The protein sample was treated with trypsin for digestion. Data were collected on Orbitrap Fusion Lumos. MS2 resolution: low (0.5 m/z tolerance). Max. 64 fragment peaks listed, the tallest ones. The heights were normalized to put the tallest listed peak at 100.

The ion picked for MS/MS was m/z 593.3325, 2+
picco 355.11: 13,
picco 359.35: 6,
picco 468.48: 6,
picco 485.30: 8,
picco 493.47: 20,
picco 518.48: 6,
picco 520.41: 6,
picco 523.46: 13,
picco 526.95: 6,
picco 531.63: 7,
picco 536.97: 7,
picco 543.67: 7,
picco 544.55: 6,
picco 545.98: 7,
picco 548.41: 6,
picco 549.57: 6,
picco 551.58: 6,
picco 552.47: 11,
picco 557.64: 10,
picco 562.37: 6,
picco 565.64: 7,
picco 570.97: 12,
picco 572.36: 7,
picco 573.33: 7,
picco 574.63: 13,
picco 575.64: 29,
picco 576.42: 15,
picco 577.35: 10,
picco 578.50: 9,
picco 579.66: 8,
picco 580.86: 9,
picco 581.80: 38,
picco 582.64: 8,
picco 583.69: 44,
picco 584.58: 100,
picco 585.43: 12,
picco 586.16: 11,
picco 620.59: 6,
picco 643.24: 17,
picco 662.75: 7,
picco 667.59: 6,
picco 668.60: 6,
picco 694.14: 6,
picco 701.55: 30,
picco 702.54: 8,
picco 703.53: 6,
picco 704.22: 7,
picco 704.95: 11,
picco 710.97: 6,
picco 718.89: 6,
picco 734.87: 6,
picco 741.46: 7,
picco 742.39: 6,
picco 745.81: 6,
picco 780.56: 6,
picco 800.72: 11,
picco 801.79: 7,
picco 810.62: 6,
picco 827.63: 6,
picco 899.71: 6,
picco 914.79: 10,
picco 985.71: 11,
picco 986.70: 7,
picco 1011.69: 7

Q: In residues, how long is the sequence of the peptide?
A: Residue count: 11.

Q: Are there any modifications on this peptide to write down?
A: Negative.

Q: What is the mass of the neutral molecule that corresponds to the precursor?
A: The value is 1184.650 Da, the product of (m/z − 1.00728) and 2.

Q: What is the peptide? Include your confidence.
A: VTANVDQVLAR, 99%

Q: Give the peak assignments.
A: 359.35 (y(3)) | 701.55 (y(6)) | 800.72 (y(7)) | 914.79 (y(8)) | 985.71 (y(9)) | 493.47 (y(9)²⁺) | 485.30 (b(5)) | 827.63 (b(8)) | 1011.69 (b(10)) | 468.48 (b(5)-NH3) | 810.62 (b(8)-NH3) | 584.58 (prec-H2O²⁺) | 702.54 (y(6) isotope) | 801.79 (y(7) isotope) | 986.70 (y(9) isotope)

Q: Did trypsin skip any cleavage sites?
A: Zero.

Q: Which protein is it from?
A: Uncharacterized protein (SELMODRAFT_98463, D8RPG5), residues 3719 to 3729 (other genes whose proteins hold it: 1).

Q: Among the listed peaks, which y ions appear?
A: y3, y6, y7, y8 and y9.

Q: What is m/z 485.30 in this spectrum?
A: The identity of the m/z 485.30 peak is b(5): the first 5 residues (VTANV), charge 1+.